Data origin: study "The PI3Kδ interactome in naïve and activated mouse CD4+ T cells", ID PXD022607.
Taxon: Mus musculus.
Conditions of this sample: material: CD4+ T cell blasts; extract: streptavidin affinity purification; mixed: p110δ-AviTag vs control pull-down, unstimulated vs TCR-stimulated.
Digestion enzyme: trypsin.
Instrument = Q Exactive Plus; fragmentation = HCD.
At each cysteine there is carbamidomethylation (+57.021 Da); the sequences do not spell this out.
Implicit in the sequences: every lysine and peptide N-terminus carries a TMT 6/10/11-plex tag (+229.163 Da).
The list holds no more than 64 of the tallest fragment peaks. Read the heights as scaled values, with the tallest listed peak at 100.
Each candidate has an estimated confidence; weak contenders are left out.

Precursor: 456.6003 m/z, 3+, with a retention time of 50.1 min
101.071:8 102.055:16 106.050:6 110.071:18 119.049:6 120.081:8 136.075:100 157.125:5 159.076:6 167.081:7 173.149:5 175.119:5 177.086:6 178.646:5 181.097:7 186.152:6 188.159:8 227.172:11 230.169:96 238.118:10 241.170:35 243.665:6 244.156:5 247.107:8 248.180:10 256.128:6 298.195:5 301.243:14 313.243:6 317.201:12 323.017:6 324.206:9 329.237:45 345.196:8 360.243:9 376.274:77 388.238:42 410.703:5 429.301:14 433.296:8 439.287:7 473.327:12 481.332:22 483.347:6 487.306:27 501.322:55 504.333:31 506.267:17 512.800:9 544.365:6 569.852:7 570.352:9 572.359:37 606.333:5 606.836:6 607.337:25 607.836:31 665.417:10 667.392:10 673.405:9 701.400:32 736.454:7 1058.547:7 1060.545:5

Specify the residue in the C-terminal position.
Lysine, i.e. K.

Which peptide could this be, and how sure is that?
SALAEYQK
Chance of being right: 0.99

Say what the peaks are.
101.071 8 immonium Q
102.055 16 immonium E
106.050 6 unknown
110.071 18 unknown
119.049 6 unknown
120.081 8 unknown
136.075 100 immonium Y
157.125 5 unknown
159.076 6 unknown
167.081 7 unknown
173.149 5 unknown
175.119 5 unknown
177.086 6 unknown
178.646 5 unknown
181.097 7 unknown
186.152 6 unknown
188.159 8 unknown
227.172 11 unknown
230.169 96 tag ion
238.118 10 unknown
241.170 35 unknown
243.665 6 unknown
244.156 5 y2-NH3^2
247.107 8 unknown
248.180 10 unknown
256.128 6 unknown
298.195 5 unknown
301.243 14 unknown
313.243 6 unknown
317.201 12 b1
323.017 6 unknown
324.206 9 unknown
329.237 45 unknown
345.196 8 unknown
360.243 9 a2
376.274 77 y1
388.238 42 b2
410.703 5 unknown
429.301 14 unknown
433.296 8 unknown
439.287 7 unknown
473.327 12 a3
481.332 22 unknown
483.347 6 unknown
487.306 27 y2-NH3
501.322 55 b3
504.333 31 y2
506.267 17 unknown
512.800 9 unknown
544.365 6 a4
569.852 7 unknown
570.352 9 unknown
572.359 37 b4
606.333 5 unknown
606.836 6 unknown
607.337 25 unknown
607.836 31 unknown
665.417 10 unknown
667.392 10 y3
673.405 9 a5
701.400 32 b5
736.454 7 unknown
1058.547 7 unknown
1060.545 5 unknown

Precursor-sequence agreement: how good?
The m/z calculates to 456.6027, so the error is -5.2 ppm.

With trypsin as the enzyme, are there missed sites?
No, none.

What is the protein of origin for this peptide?
Active regulator of SIRT1 (Rps19bp1, Q8C6B9), residues 60 to 67.

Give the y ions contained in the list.
y1, y2 and y3.